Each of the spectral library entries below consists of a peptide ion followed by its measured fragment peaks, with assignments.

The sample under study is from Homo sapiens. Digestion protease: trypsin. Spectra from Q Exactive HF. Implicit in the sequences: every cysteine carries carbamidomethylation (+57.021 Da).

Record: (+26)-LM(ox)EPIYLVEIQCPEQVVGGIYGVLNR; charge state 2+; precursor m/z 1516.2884
138.0554 ... 122
175.1182 ... 163 = y1
183.1491 ... 449 = int(PI-CO)
211.1441 ... 367 = int(PI)
239.1714 ... 77
259.1462 ... 146 = a2
263.8311 ... 99
269.1338 ... 91 = b2-H2O
287.1422 ... 173 = b2
289.1626 ... 156 = y2
346.2122 ... 119
374.2093 ... 707 = int(PIY)
402.2455 ... 517 = y3
416.1822 ... 546 = b3
459.2987 ... 88
485.2370 ... 77
487.2911 ... 471 = int(PIYL)
505.2679 ... 88 = int(YLVE)
513.2391 ... 371 = b4
558.3341 ... 393 = y5
584.3017 ... 91
586.3559 ... 282 = int(PIYLV)
598.3267 ... 143 = a5
626.3214 ... 753 = b5
715.3992 ... 353 = int(PIYLVE)
721.3984 ... 586 = y6
771.3667 ... 90 = b6-H2O
789.3860 ... 973 = b6
884.4577 ... 167 = b7-H2O
891.5032 ... 174 = y8
902.4663 ... 740 = b7
948.5403 ... 785 = y9
949.5217 ... 323
1001.5295 ... 368 = b8
1014.4312 ... 89
1047.5968 ... 522 = y10
1048.5848 ... 132
1130.5552 ... 99
1146.6520 ... 296 = y11
1500.8215 ... 1000 = y14
1660.8275 ... 328 = y15
1661.8374 ... 384 = y15 iso1
1771.8672 ... 127 = y16-NH3
1788.8809 ... 409 = y16
1901.9613 ... 178 = y17
2030.9923 ... 320 = y18
2032.0396 ... 125
2131.0498 ... 92
2336.9468 ... 92
2869.9402 ... 90
Certainty: high, 90%